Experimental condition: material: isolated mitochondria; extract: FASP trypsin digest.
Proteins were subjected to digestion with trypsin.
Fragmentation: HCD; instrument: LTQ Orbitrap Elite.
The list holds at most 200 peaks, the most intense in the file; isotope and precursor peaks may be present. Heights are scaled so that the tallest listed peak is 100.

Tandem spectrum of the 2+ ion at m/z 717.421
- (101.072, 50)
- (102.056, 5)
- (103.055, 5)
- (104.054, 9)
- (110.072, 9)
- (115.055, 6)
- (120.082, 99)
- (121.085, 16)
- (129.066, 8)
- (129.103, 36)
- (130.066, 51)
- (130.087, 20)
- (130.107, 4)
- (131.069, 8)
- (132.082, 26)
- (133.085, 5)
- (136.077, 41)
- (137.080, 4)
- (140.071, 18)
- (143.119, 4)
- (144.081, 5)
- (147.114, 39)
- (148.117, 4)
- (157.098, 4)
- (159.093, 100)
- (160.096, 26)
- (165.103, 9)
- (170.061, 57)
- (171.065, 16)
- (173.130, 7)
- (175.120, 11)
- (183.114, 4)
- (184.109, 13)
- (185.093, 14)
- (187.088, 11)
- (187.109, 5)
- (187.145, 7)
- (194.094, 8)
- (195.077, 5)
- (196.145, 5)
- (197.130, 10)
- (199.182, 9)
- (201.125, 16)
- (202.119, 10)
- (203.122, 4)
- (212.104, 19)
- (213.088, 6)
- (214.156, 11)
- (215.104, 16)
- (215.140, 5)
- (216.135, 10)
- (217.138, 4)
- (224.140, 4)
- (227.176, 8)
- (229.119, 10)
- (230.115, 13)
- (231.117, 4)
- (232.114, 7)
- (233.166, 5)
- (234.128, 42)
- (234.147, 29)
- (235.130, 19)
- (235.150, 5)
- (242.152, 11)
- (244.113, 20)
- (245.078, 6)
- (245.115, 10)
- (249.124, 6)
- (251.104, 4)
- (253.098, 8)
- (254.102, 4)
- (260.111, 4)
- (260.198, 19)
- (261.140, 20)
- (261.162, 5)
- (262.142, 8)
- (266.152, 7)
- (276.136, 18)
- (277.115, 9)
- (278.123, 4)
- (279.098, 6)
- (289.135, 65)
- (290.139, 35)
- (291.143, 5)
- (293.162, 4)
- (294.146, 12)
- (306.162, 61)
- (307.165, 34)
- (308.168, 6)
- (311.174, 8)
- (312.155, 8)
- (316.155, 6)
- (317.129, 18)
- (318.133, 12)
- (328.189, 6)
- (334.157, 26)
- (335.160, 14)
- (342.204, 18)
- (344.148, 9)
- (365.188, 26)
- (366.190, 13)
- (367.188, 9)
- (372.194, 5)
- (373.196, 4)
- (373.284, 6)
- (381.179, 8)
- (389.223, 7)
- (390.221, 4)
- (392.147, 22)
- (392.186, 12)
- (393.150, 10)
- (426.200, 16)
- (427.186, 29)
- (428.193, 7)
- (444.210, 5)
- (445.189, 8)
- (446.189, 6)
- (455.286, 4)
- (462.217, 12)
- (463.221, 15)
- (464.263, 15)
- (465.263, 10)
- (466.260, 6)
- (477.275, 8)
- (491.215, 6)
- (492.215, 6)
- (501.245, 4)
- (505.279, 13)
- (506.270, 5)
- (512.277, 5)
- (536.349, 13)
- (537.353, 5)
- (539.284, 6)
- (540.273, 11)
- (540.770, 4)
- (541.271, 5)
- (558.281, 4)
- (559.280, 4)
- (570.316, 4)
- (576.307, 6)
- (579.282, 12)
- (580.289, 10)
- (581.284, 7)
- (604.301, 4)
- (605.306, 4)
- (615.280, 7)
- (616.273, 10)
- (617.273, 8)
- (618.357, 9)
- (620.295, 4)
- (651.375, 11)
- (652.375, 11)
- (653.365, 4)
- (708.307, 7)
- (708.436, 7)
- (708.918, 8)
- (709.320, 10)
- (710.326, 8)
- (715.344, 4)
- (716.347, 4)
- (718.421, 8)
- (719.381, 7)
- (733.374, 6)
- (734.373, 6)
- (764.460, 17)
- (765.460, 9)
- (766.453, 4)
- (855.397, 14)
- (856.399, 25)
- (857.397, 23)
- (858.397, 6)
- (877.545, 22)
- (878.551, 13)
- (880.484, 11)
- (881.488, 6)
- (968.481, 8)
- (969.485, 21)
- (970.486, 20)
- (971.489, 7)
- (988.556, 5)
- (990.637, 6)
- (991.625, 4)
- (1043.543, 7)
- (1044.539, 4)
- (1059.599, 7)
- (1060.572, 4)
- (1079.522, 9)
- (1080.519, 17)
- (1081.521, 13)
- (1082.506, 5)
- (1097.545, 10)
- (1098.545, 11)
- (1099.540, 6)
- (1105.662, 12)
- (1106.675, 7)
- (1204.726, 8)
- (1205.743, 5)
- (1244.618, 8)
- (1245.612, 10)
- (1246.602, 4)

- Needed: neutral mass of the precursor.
  Result 1432.827 Da; calc: (m/z − 1.00728) × 2.

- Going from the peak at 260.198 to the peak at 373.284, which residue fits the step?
  Gap of 113.086 observed, consistent with residue mass 113.084 for leucine or isoleucine (L/I).

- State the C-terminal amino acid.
  Lysine, written K.

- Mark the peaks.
  147.114 y1 +K | 260.198 y2 +I | 373.284 y3 +I | 536.349 y4 +Y | 651.375 y5 +D | 764.460 y6 +I | 877.545 y7 +L | 990.637 y8 +I | 1105.662 y9 +D | 1204.726 y10 +V | 230.115 b2 +QT | 444.210 b4 +VD | 129.103 y1-H2O | 130.087 y1-NH3 | 212.104 b2-H2O | 213.088 b2-NH3 | 311.174 b3-H2O | 312.155 b3-NH3 | 426.200 b4-H2O | 427.186 b4-NH3 | 539.284 b5-H2O | 540.273 b5-NH3 | 880.484 b8-H2O | 1043.543 b9-H2O | 101.072 a1 | 202.119 a2 | 316.155 int. TVD | 328.189 int. VDI | 342.204 int. DIL | 392.186 int. IDY | 455.286 int. DILI | 136.077 Y immonium | 130.107 y1-H2O isotope | 137.080 Y immonium isotope | 148.117 y1 isotope | 203.122 a2 isotope | 231.117 b2 isotope | 428.193 b4-NH3 isotope | 537.353 y4 isotope | 765.460 y6 isotope | 878.551 y7 isotope | 881.488 b8-H2O isotope | 1044.539 b9-H2O isotope

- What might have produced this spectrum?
  QTVDILIDYIIK, probability 0.99

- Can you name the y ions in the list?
  y1, y2, y3, y4, y5, y6, y7, y8, y9 and y10.

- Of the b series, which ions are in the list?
  b2 and b4.

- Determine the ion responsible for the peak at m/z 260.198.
  Ion y2 is the peak at m/z 260.198: the last 2 residues (IK), charge 1+.

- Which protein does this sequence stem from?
  Increased recombination centers protein 22-1 (IRC22-1, Q59YF4), residues 27 to 38 (shared; other genes: 1).